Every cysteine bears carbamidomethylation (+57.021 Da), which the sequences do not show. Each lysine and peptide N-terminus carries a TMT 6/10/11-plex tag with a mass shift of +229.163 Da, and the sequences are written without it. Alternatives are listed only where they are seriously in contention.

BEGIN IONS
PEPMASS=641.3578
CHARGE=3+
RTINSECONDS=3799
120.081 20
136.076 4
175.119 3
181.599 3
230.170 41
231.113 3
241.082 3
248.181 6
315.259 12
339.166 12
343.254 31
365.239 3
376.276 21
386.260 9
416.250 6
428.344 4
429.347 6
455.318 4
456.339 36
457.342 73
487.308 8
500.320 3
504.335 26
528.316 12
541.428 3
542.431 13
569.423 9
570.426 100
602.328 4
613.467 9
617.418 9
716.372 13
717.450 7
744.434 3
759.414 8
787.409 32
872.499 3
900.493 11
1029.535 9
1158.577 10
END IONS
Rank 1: WWGGAIEEFIQK
Confidence: confident, 99%
Matched intensity: 37%
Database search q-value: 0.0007
From protein: Phospholipase D1 (Pld1, P70496)
Residues: 318-329
Taxon: Rattus norvegicus
Precursor neutral mass: 1921.052 Da
Residues the ladder does not order: none
Peak labels: whole tag (230.170), b5 (787.409), y2 (504.335), y1 (376.276), immonium F (120.081), b4 (716.372), b6 (900.493), b8 (1158.577), y3 (617.418), b7 (1029.535), a5 (759.414), y2-17 (487.308), b1 (416.250), b2 (602.328), a6 (872.499)

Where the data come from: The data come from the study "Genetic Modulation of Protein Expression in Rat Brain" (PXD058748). Taxon: Rattus norvegicus. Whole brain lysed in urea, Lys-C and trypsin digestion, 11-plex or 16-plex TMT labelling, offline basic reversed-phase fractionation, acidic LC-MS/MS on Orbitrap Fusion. Sample details: material: whole brain. Protein cleavage by trypsin. The instrument was Orbitrap Fusion, and the fragmentation method was HCD.